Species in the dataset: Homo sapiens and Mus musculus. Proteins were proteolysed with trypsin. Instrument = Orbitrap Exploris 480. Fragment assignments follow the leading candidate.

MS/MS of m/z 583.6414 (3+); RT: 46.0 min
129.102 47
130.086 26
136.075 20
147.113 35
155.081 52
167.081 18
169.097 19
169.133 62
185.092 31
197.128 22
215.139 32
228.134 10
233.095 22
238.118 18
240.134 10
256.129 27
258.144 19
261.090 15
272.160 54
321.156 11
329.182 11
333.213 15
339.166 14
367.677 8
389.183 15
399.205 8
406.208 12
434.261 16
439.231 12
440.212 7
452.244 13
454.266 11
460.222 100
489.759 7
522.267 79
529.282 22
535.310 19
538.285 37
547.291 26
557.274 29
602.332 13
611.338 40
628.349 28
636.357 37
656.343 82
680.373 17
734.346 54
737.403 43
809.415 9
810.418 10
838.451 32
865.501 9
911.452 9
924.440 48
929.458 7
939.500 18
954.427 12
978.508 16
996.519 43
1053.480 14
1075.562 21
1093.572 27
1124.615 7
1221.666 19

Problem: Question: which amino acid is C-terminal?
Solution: Lysine, written K.

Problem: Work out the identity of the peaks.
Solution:
* 129.102 = y(1)-H2O
* 130.086 = y(1)-NH3
* 147.113 = y(1)
* 155.081 = int PG
* 169.097 = int AP
* 169.133 = int PV-CO
* 197.128 = int PV
* 233.095 = int EM-CO
* 238.118 = int PGT-H2O
* 240.134 = b(2)-H2O
* 256.129 = int PGT
* 258.144 = b(2)
* 261.090 = int EM
* 333.213 = y(3)
* 389.183 = b(3)
* 399.205 = int MAPV
* 434.261 = y(4)
* 460.222 = b(4)
* 489.759 = y(10)-H2O^2
* 529.282 = a(5)
* 535.310 = y(5)
* 538.285 = y(11)-H2O^2
* 547.291 = y(11)^2
* 557.274 = b(5)
* 628.349 = a(6)
* 636.357 = y(6)
* 656.343 = b(6)
* 737.403 = y(7)
* 810.418 = b(8)
* 838.451 = y(8)
* 939.500 = y(9)
* 978.508 = y(10)-H2O
* 996.519 = y(10)
* 1075.562 = y(11)-H2O
* 1093.572 = y(11)

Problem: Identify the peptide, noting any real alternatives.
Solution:
1. KEMAPVPGTTTTTTSVK | secure, 99%